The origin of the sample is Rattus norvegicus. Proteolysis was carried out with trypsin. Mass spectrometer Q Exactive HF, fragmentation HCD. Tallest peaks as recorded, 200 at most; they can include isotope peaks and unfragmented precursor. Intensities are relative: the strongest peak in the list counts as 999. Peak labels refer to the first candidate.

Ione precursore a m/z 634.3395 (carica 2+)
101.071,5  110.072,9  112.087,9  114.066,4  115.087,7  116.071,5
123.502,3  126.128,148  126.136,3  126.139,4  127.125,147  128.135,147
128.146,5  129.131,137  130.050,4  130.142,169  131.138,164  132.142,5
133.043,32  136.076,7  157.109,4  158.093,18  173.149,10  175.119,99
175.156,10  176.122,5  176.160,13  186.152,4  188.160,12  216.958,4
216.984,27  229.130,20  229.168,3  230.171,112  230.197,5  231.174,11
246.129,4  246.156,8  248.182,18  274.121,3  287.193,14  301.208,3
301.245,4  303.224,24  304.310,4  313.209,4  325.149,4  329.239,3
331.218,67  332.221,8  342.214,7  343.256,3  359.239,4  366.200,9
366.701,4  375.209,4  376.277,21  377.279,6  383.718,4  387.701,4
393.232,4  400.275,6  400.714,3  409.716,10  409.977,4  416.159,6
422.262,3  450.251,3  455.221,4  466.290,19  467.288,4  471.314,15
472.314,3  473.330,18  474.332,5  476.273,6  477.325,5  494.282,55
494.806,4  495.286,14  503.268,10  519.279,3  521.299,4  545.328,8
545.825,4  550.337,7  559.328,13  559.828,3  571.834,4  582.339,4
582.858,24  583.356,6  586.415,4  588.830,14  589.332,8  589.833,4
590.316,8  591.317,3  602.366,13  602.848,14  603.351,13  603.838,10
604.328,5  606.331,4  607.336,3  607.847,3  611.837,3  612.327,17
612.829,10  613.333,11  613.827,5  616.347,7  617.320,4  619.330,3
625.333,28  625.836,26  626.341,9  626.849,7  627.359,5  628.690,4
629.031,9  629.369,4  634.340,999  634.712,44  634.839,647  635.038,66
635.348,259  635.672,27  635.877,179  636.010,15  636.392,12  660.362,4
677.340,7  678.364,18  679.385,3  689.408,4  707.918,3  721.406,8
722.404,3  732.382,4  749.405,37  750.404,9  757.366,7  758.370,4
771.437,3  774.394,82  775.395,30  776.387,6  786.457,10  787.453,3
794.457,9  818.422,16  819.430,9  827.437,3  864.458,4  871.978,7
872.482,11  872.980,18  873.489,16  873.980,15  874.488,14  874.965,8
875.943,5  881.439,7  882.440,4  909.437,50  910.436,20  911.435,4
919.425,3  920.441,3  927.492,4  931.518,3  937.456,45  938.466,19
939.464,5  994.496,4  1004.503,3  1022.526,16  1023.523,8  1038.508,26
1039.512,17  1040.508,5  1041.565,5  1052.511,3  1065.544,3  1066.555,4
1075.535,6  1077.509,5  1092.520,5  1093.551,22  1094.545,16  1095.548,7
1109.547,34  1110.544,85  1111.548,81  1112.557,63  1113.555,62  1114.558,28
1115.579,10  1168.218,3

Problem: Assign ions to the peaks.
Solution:
immonium R-NH3	112.087
reporter	126.128
reporter	126.136
reporter	127.125
reporter	128.135
reporter	129.131
reporter	130.142
reporter	131.138
reporter isotope	132.142
immonium C(cam)	133.043
immonium Y	136.076
y1-H2O	157.109
y1-NH3	158.093
y1	175.119
y1 isotope	176.122
y2-NH3	229.130
cleaved tag	230.171
cleaved tag isotope	231.174
C[Carbamidomethyl]I-CO internal	246.129
y2	246.156
C[Carbamidomethyl]I internal	274.121
a1	303.224
b1	331.218
b1 isotope	332.221
y3-NH3	342.214
y3	359.239
y7 2+	387.701
PSAC[Carbamidomethyl] internal	416.159
a2	466.290
b2-H2O	476.273
b2	494.282
b2 isotope	495.286
parent-H2O 2+	625.333
parent-H2O 2+ isotope	625.836
parent-H2O 2+ 2nd isotope	626.341
parent 2+	634.340
parent 2+ isotope	634.839
b4-H2O	660.362
y6	677.340
b4	678.364
a5	721.406
a5 isotope	722.404
b5	749.405
b5 isotope	750.404
y7-NH3	757.366
y7-NH3 isotope	758.370
y7	774.394
y7 isotope	775.395
a6	881.439
a6 isotope	882.440
b6	909.437
b6 isotope	910.436
b6 2nd isotope	911.435
y8	937.456
y8 isotope	938.466
y8 2nd isotope	939.464
b7-H2O	1004.503
b7	1022.526
b7 isotope	1023.523
b8	1093.551
b8 isotope	1094.545
b8 2nd isotope	1095.548

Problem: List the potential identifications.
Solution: [TMT6plex]-TYPSAC[Carbamidomethyl]IAR
Probability correct: 99%

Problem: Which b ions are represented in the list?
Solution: b1, b2, b4, b5, b6, b7 and b8.

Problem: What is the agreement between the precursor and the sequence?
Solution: theoretical_mz=634.3370; error=+4.0 ppm.

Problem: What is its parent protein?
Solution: Reversion-inducing-cysteine-rich protein with kazal motifs (Reck, A0A8I5ZRL0), residues 676 to 684; the same sequence is also encoded elsewhere (other genes: 1).

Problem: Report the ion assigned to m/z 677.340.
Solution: m/z 677.340 is labelled y6, which refers to the last 6 residues (SACIAR), charge 1+.